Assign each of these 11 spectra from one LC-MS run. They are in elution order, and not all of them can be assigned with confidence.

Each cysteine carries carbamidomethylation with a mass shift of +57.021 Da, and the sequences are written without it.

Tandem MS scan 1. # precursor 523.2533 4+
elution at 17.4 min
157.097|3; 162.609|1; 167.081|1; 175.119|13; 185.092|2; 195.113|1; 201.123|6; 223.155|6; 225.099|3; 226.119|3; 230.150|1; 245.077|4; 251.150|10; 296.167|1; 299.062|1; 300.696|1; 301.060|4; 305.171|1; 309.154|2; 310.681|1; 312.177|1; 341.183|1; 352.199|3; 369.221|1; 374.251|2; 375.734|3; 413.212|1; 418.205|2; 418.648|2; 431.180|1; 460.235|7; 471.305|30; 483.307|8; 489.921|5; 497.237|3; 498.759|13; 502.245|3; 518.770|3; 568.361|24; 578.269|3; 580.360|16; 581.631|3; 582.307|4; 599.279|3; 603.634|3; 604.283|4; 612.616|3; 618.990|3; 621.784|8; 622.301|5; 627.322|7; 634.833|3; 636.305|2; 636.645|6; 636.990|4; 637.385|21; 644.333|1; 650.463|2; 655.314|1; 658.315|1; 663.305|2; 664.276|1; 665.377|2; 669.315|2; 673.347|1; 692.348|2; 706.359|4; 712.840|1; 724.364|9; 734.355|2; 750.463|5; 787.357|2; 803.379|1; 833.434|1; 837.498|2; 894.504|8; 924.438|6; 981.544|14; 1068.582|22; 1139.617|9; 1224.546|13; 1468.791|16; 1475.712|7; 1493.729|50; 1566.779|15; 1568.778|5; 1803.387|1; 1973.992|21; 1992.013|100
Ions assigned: {"471.305": "y4", "568.361": "y5", "1068.582": "y11-H3PO4", "637.385": "y6-H3PO4", "981.544": "y10-H3PO4", "498.759": "precursor-H3PO4++++", "1224.546": "b12-H2O", "175.119": "y1", "251.150": "b2", "724.364": "b6", "1139.617": "y12-H3PO4", "621.784": "b12++", "924.438": "b8", "223.155": "a2", "750.463": "y7-H3PO4", "706.359": "b6-H2O", "634.833": "y13-H3PO4++", "578.269": "b11++", "375.734": "y7-H3PO4++", "497.237": "b9-H2O++", "352.199": "b3", "837.498": "y8-H3PO4", "374.251": "y3", "669.315": "b13-H2O++", "692.348": "y14-H3PO4++", "418.205": "b7-H2O++", "712.840": "b14-H3PO4++", "305.171": "b5++", "296.167": "b5-H2O++"}
Possible sequences:
1. HLTKEDEASSGSLS[Phospho]PPAKR 0.99
Calculated monoisotopic mass: 2088.9841 Da | Residues the ladder does not order: H1-L2, K4-E5, E7-A8, S9-G11, L13-S14, A17-K18

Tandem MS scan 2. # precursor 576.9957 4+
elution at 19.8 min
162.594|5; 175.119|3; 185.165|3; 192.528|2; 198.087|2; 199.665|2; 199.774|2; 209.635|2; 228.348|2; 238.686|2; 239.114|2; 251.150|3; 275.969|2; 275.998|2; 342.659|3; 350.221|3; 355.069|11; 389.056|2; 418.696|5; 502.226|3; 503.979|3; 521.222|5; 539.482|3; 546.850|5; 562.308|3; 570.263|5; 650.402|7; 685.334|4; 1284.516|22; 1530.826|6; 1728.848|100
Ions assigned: {"1284.516": "y10", "521.222": "y8++", "570.263": "y4", "342.659": "y5++", "562.308": "b5-NH3", "175.119": "y1", "185.165": "a2", "350.221": "b3", "502.226": "b8-H2O++"}
Possible sequences:
1. VLHTQQS[Phospho]FDQNQDNHEER 0.55
2. VLHT[Phospho]QQSFDQNQDNHEER 0.30
Too few site-determining ions to place the modification firmly.

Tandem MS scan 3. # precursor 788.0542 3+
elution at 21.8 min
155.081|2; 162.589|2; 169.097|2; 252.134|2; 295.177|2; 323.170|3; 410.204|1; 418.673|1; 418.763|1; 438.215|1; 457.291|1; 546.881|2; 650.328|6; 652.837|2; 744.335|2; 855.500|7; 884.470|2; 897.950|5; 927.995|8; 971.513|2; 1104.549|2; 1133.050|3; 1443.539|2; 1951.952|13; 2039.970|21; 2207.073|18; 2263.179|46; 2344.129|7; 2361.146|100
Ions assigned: {"2039.970": "y20", "927.995": "y19-H3PO4++", "855.500": "y8", "897.950": "y17++", "323.170": "b4", "1133.050": "y23++", "1104.549": "y22++", "971.513": "y20-H3PO4++", "884.470": "y18-H3PO4++", "155.081": "b2", "252.134": "b3", "295.177": "a4", "410.204": "b5"}
Possible sequences:
1. PGPASSATNVGASSRS[Phospho]PSKTVAPR 0.55
2. PGPASSATNVGASS[Phospho]RSPSKTVAPR 0.10
3. PGPASSATNVGAS[Phospho]SRSPSKTVAPR 0.10
4. PGPASSAT[Phospho]NVGASSRSPSKTVAPR 0.05
Too few site-determining ions to place the modification firmly.

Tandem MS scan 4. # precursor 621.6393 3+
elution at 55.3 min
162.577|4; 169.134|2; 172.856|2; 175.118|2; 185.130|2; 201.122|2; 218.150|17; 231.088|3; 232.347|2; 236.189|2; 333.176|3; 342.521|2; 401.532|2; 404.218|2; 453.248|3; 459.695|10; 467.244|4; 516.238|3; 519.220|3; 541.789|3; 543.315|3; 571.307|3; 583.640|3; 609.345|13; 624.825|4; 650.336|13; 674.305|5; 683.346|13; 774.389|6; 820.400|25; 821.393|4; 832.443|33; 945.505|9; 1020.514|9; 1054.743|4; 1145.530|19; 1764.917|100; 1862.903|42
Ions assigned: {"1862.903": "precursor", "832.443": "y8", "820.400": "b7-H3PO4", "218.150": "y2", "683.346": "b6-H3PO4", "459.695": "b7++", "1020.514": "b9-H3PO4", "774.389": "b14-H3PO4++", "467.244": "b8-H3PO4++", "624.825": "b11-H3PO4++", "516.238": "b8++", "333.176": "y3", "541.789": "y10++", "404.218": "y4", "201.122": "y2-NH3"}
Possible sequences:
1. RTES[Phospho]VQHLSVELADAK 0.60
2. RT[Phospho]ESVQHLSVELADAK 0.40
Too few site-determining ions to place the modification firmly.

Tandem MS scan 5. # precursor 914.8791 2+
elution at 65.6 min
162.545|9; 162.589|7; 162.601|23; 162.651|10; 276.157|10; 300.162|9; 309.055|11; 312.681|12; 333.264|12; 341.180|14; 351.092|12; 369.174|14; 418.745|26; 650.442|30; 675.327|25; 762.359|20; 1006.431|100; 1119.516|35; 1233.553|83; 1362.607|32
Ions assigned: {"1006.431": "y9", "1233.553": "y11", "1119.516": "y10", "1362.607": "y12", "675.327": "y6", "762.359": "y7", "369.174": "b4-H3PO4", "276.157": "y2"}
Possible sequences:
1. ADS[Phospho]LENIDESGVNEEK 0.90
Calculated monoisotopic mass: 1827.7411 Da | Residues the ladder does not order: A1-L4, D8-E9, G11-E14, E15-K16

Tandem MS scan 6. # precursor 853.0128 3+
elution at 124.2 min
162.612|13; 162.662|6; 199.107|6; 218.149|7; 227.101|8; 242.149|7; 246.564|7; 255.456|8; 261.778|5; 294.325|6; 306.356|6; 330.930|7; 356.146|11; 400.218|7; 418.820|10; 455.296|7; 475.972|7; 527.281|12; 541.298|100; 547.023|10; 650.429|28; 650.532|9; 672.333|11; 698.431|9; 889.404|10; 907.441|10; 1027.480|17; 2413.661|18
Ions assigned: {"541.298": "y5", "1027.480": "y9", "356.146": "int EPE", "672.333": "y6", "227.101": "int EP", "242.149": "b3", "400.218": "b5", "218.149": "y2", "199.107": "int EP-CO"}
Possible sequences:
1. AGLASVFNEDDDS[Phospho]EPEEMPPEAK 0.85
2. AGLAS[Phospho]VFNEDDDSEPEEMPPEAK 0.05
Too few site-determining ions to place the modification firmly.
Calculated monoisotopic mass: 2556.0251 Da | Residues the ladder does not order: A1-L3, A4-S5, V6-E14, P15-E17, P19-E21, A22-K23

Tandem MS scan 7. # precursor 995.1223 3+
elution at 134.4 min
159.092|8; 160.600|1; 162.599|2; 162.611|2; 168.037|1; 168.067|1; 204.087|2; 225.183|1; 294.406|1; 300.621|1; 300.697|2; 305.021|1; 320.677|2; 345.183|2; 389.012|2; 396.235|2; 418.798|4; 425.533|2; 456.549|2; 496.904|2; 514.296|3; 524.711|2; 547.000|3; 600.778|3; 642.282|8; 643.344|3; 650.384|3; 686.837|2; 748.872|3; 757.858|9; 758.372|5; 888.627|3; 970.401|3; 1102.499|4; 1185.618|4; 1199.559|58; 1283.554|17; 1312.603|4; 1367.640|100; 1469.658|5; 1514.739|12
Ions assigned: {"1367.640": "y13", "1199.559": "y11", "1283.554": "b13", "1514.739": "y14", "757.858": "y14++", "159.092": "imm. W", "642.282": "b13++", "758.372": "y6", "1469.658": "b14", "1102.499": "y10", "643.344": "y5", "970.401": "b10", "514.296": "y4", "396.235": "b4-H3PO4"}
Possible sequences:
1. RAS[Phospho]VSSSSAGLEAWFPAPGSAEDEPELR 0.35
2. RASVS[Phospho]SSSAGLEAWFPAPGSAEDEPELR 0.15
3. RASVSS[Phospho]SSAGLEAWFPAPGSAEDEPELR 0.15
4. RASVSSS[Phospho]SAGLEAWFPAPGSAEDEPELR 0.10
Too few site-determining ions to place the modification firmly.

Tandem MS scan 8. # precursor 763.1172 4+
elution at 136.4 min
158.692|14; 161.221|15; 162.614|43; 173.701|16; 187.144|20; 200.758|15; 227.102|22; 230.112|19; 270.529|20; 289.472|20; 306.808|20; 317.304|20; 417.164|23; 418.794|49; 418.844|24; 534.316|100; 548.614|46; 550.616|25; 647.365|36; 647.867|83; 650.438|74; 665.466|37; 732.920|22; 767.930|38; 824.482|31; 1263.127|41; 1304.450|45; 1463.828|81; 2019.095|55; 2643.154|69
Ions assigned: {"534.316": "y10++", "1463.828": "y14", "767.930": "y15++", "647.365": "y12++", "824.482": "y16++"}
Possible sequences:
1. DDLS[Phospho]DRSDDGFVLAGLPEPPKPVAPSFK 0.40
2. DDLSDRS[Phospho]DDGFVLAGLPEPPKPVAPSFK 0.20
Too few site-determining ions to place the modification firmly.

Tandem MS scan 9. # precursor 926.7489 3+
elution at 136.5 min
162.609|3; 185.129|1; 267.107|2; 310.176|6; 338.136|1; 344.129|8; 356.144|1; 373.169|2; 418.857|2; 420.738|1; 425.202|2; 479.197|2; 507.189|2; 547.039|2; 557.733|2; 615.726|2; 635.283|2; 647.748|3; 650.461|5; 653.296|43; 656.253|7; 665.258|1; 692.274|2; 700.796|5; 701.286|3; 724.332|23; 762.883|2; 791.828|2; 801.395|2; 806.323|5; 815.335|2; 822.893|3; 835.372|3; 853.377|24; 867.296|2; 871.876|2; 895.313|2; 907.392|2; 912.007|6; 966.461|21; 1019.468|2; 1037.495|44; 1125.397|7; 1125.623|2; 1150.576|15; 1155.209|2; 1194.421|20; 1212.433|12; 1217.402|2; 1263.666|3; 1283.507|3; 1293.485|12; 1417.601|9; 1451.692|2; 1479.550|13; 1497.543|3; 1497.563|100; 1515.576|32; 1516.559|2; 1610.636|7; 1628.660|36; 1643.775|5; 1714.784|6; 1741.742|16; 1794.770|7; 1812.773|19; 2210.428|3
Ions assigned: {"1497.563": "b13-H2O", "1037.495": "y9", "653.296": "y5", "1628.660": "b14", "1515.576": "b13", "853.377": "y7", "724.332": "y6", "966.461": "y8", "1812.773": "b16", "1741.742": "b15", "1150.576": "y10", "1212.433": "b10-H2O", "1417.601": "b13-H3PO4", "344.129": "int PMD", "1125.397": "b9-H2O", "1610.636": "b14-H2O", "1794.770": "b16-H2O", "656.253": "b11-H2O++", "1714.784": "b16-H3PO4", "310.176": "y2", "1643.775": "b15-H3PO4", "806.323": "b14-NH3++", "1263.666": "y11", "835.372": "y7-H2O", "425.202": "y3", "895.313": "b7-H2O", "267.107": "b2", "615.726": "b10++", "815.335": "b7-H3PO4", "507.189": "int PMDY", "373.169": "int SVAD", "635.283": "y5-H2O", "665.258": "b11++", "185.129": "int LA"}
Possible sequences:
1. EHS[Phospho]NEHVTESVADLLALEAPMDYK 0.95
Calculated monoisotopic mass: 2777.2255 Da | Residues the ladder does not order: E1-H2, S3-S10, A12-D13, P20-M21, Y23-K24

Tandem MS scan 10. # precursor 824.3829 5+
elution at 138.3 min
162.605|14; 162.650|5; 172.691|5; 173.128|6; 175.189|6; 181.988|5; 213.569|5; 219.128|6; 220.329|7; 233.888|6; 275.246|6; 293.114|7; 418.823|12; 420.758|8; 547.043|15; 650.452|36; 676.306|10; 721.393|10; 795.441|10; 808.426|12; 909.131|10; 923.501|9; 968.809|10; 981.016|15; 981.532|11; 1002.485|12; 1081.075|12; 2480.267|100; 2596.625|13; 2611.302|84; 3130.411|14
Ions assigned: {"2480.267": "y23", "2611.302": "y24", "981.016": "y18++", "808.426": "y22+++", "1081.075": "y20++", "923.501": "y17++", "293.114": "int YE", "173.128": "a2"}
Possible sequences:
1. SLS[Phospho]PSSVSSDSTYEMGFDSLDGSLHNLRPSMSGLHLVK 0.20
2. SLSPS[Phospho]SVSSDSTYEMGFDSLDGSLHNLRPSMSGLHLVK 0.05
3. S[Phospho]LSPSSVSSDSTYEMGFDSLDGSLHNLRPSMSGLHLVK 0.05
4. SLSPSSVS[Phospho]SDSTYEMGFDSLDGSLHNLRPSMSGLHLVK 0.05
Too few site-determining ions to place the modification firmly.

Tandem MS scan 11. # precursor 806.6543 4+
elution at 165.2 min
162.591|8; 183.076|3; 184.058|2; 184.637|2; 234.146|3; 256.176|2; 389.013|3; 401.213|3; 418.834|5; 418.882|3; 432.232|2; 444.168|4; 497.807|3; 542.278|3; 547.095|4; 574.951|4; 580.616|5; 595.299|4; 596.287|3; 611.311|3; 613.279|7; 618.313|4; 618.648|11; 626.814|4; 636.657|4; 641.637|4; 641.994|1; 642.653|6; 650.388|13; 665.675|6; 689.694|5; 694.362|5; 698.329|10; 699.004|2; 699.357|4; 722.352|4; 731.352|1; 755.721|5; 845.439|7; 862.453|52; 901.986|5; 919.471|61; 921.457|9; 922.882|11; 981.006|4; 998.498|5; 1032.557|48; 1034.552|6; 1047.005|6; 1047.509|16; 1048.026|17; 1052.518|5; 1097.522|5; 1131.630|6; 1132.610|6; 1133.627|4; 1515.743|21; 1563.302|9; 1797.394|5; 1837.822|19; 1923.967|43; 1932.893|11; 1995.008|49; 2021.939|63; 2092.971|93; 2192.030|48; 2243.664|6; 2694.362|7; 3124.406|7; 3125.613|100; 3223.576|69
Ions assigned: {"2092.971": "b21", "3223.576": "precursor", "2021.939": "b20", "919.471": "y9", "862.453": "y8", "1995.008": "b21-H3PO4", "1032.557": "y10", "2192.030": "b22", "1923.967": "b20-H3PO4", "1515.743": "b16-H3PO4", "1837.822": "b18", "1047.509": "b22-H3PO4++", "1932.893": "b19-H2O", "698.329": "b21+++", "613.279": "b18+++", "845.439": "y8-NH3", "1131.630": "y11", "694.362": "y6", "595.299": "y5", "234.146": "y2", "256.176": "b2", "731.352": "b22+++"}
Possible sequences:
1. RVPQSASAS[Phospho]AGLS[Phospho]ALGHSLAAVIGPAVMMVSK 0.20
2. RVPQSAS[Phospho]ASAGLS[Phospho]ALGHSLAAVIGPAVMMVSK 0.20
3. RVPQS[Phospho]ASASAGLS[Phospho]ALGHSLAAVIGPAVMMVSK 0.15
4. RVPQS[Phospho]ASAS[Phospho]AGLSALGHSLAAVIGPAVMMVSK 0.10
Too few site-determining ions to place the modification firmly.

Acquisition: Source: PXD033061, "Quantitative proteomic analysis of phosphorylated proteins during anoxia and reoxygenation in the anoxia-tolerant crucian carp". Source organism: Carassius carassius. Conditions of this sample: material: brain; extract: phosphopeptides (TiO2 enrichment). The peptides result from digestion with trypsin. Acquisition instrument: Q Exactive.